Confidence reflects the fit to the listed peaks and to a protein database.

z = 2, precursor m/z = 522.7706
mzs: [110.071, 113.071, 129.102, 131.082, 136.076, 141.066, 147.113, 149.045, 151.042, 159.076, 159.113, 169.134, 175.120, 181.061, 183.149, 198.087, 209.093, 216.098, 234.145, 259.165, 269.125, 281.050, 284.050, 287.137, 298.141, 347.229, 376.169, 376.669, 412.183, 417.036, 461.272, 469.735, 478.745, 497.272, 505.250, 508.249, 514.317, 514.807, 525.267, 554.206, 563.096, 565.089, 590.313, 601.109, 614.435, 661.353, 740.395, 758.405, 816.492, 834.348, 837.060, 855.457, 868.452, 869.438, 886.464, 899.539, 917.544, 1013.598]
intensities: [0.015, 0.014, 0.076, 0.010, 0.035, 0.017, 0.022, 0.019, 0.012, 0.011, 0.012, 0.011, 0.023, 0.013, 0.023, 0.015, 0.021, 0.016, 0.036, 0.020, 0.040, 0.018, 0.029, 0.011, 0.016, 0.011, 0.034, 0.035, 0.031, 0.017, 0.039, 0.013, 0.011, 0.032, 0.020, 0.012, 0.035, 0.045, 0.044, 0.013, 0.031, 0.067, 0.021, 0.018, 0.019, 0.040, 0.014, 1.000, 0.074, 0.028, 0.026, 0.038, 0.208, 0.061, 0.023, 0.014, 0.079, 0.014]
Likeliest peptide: ASQPAENISK (99%)
Elemental formula: C43H73N13O17
Mass error: +1.8 ppm
Matched intensity: 65%
Protein's organism: Homo sapiens
Residues whose order the peaks leave open: A1-S2
Ion assignments:
- 147.113: y1 +K
- 234.145: y2 +S
- 347.229: y3 +I
- 461.272: y4 +N
- 590.313: y5 +E
- 661.353: y6 +A
- 758.405: y7 +P
- 886.464: y8 +Q
- 159.076: b2 +AS
- 287.137: b3 +Q
- 129.102: y1-H2O
- 740.395: y7-H2O
- 868.452: y8-H2O
- 869.438: y8-NH3
- 141.066: b2-H2O
- 269.125: b3-H2O
- 131.082: a2
- 198.087: internal-SQ-H2O
- 216.098: internal-SQ
- 298.141: internal-PAE
- 412.183: internal-PAEN
- 525.267: internal-PAENI

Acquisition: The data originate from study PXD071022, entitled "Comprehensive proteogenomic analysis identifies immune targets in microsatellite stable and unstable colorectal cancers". The sample was prepared from Homo sapiens. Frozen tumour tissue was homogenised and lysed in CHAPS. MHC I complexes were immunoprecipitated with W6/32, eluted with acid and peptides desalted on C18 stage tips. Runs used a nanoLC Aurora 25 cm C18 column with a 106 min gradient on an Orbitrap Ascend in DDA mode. Sample conditions: material: primary tumor tissue (colon); clinical group: colorectal adenocarcinoma; extract: HLA class I peptides (W6/32 immunoprecipitation). No digest: the peptides were measured without adding a protease. The instrument was Orbitrap Ascend.